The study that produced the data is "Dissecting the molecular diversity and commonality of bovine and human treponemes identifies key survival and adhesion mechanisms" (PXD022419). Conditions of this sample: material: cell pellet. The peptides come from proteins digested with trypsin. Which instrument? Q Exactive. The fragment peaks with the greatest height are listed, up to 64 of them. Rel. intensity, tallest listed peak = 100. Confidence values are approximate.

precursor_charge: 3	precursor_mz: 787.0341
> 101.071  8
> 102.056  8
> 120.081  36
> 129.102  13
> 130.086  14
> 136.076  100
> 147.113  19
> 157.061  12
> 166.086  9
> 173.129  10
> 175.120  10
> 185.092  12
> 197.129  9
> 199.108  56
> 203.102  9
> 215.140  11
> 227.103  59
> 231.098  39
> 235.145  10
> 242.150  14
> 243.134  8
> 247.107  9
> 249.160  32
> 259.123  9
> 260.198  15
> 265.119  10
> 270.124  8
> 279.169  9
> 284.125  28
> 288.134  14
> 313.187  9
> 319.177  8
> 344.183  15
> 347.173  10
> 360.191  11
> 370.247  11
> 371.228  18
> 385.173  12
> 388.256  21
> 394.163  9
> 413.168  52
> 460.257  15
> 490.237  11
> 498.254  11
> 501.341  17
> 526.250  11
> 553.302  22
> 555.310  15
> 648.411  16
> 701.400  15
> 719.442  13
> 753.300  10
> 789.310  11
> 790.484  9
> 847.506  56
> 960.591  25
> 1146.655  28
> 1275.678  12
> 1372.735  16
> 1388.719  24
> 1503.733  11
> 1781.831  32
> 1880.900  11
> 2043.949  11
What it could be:
1. EWYVYDDSERDSILNEIGR | 90%
Modified residues: none
Chemical formula: C103H151N27O37
Theoretical neutral mass: 2358.0764 Da
Error: +1.7 ppm
Backbone bonds with an ion: 7 of 18
Neutral mass: 2358.080 Da
Ion assignments: 175.120 -> y1+ +R; 701.400 -> y6+; 1388.719 -> y12+; 1503.733 -> y13+ +D; 1781.831 -> y15+ +YD; 1880.900 -> y16+ +V; 2043.949 -> y17+ +Y; 102.056 -> a1+; 288.134 -> a2+; 136.076 -> imm(Y)
Probably mixed in: LSPEGEIGAAFIQLK, charge 2, m/z 786.94; its peaks: 147.113 -> y1+; 260.198 -> y2+; 388.256 -> y3+; 501.341 -> y4+; 648.411 -> y5+; 719.442 -> y6+; 790.484 -> y7+; 847.506 -> y8+; 960.591 -> y9+; 1146.655 -> y11+